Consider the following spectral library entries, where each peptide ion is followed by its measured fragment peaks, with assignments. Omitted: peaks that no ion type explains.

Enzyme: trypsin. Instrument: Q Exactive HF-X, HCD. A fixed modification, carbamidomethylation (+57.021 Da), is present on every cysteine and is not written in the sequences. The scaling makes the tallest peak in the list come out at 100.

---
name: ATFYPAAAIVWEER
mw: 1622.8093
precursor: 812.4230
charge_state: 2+
data:
- mz: 120.083
  I: 62
  assignment: "F immonium"
- mz: 136.078
  I: 12
  assignment: "Y immonium"
- mz: 141.105
  I: 4
  assignment: "internal PA-CO"
- mz: 145.099
  I: 2
  assignment: "a2"
- mz: 155.084
  I: 4
  assignment: "b2-H2O"
- mz: 159.094
  I: 2
  assignment: "W immonium"
- mz: 169.100
  I: 7
  assignment: "internal PA"
- mz: 173.095
  I: 5
  assignment: "b2"
- mz: 175.122
  I: 7
  assignment: "y1"
- mz: 240.138
  I: 7
  assignment: "internal PAA"
- mz: 249.127
  I: 2
  assignment: "internal TF"
- mz: 261.127
  I: 2
  assignment: "internal YP"
- mz: 283.148
  I: 16
  assignment: "internal FY-CO"
- mz: 302.154
  I: 78
  assignment: "b3-H2O"
- mz: 304.165
  I: 7
  assignment: "y2"
- mz: 311.142
  I: 2
  assignment: "internal FY"
- mz: 311.177
  I: 9
  assignment: "internal PAAA"
- mz: 320.165
  I: 17
  assignment: "b3"
- mz: 424.261
  I: 5
  assignment: "internal PAAAI"
- mz: 433.209
  I: 3
  assignment: "y3"
- mz: 455.236
  I: 10
  assignment: "a4"
- mz: 483.230
  I: 3
  assignment: "b4"
- mz: 523.332
  I: 3
  assignment: "internal PAAAIV"
- mz: 571.312
  I: 15
  assignment: "y10++"
- mz: 619.291
  I: 9
  assignment: "y4"
- mz: 652.845
  I: 4
  assignment: "y11++"
- mz: 718.362
  I: 13
  assignment: "y5"
- mz: 831.446
  I: 10
  assignment: "y6"
- mz: 902.486
  I: 13
  assignment: "y7"
- mz: 973.525
  I: 13
  assignment: "y8"
- mz: 1044.562
  I: 11
  assignment: "y9"
- mz: 1141.616
  I: 100
  assignment: "y10"
- mz: 1304.685
  I: 7
  assignment: "y11"
ID confidence: very high, 99%

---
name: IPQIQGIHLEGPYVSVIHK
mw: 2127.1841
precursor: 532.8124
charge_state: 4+
data:
- mz: 110.073
  I: 37
  assignment: "H immonium"
- mz: 129.104
  I: 16
  assignment: "y1-H2O"
- mz: 130.089
  I: 11
  assignment: "y1-NH3"
- mz: 136.078
  I: 18
  assignment: "Y immonium"
- mz: 147.115
  I: 24
  assignment: "y1"
- mz: 183.152
  I: 10
  assignment: "a2"
- mz: 211.147
  I: 8
  assignment: "b2"
- mz: 266.165
  I: 18
  assignment: "y2-H2O"
- mz: 284.176
  I: 45
  assignment: "y2"
- mz: 292.187
  I: 14
  assignment: "y5++"
- mz: 339.209
  I: 12
  assignment: "b3"
- mz: 341.721
  I: 8
  assignment: "y6++"
- mz: 397.262
  I: 30
  assignment: "y3"
- mz: 496.330
  I: 16
  assignment: "y4"
- mz: 504.541
  I: 9
  assignment: "y18++++"
- mz: 504.791
  I: 10
  assignment: "y18++++ 13C"
- mz: 583.364
  I: 100
  assignment: "y5"
- mz: 593.841
  I: 77
  assignment: "b11++"
- mz: 642.373
  I: 14
  assignment: "b12++"
- mz: 672.385
  I: 11
  assignment: "y18+++"
- mz: 682.433
  I: 20
  assignment: "y6"
- mz: 723.897
  I: 13
  assignment: "b13++"
ID confidence: very high, 99%